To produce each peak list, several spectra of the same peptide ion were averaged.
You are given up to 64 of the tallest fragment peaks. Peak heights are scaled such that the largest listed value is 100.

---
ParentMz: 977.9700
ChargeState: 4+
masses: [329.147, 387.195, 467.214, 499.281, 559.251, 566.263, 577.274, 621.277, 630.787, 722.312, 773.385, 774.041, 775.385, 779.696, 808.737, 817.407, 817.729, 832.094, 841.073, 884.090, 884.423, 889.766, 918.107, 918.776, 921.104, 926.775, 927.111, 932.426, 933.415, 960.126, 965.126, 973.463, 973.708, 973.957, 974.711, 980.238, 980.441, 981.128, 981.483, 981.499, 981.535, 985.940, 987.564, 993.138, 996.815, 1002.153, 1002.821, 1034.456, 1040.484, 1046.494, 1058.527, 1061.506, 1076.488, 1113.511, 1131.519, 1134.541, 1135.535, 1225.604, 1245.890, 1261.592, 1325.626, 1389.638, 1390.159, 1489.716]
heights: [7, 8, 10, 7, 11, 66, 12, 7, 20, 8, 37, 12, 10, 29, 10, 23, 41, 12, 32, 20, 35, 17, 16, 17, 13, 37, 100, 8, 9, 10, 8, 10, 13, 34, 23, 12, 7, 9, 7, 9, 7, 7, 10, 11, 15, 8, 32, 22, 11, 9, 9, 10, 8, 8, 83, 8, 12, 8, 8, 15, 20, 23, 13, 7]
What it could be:
1. FVEEVHYTELIEHAHTSVTNLAEQPTC[+57.0215]PVC[+57.0215]LER | 90%
Formula: C170H262N46O56S2 | Calculated mass: 3907.8509 Da | Bonds covered: 12 of 32
Ion assignments:
int(AEQ): 329.147
y6++: 387.195
y7++: 467.214
y4-H2O: 559.251
y9++: 566.263
y4: 577.274
y10-H2O++: 621.277
y6: 773.385
b20+++: 779.696
b21+++: 817.407
b21+++ M+1: 817.729
b22+++: 841.073
b23+++: 884.090
b23+++ M+1: 884.423
b24+++: 926.775
b24+++ M+1: 927.111
y7: 933.415
precursor-H2O++++: 973.463
precursor-NH3++++: 973.708
precursor-NH3++++ M+1: 973.957
y8: 1034.456
b18++: 1061.506
y9-H2O: 1113.511
y9: 1131.519
y29+++: 1135.535
b21++: 1225.604
b23++: 1325.626
b24++: 1389.638
b24++ M+1: 1390.159
b12: 1489.716

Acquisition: Sampled organism(s): Zea mays. Method used for fragmentation: CID.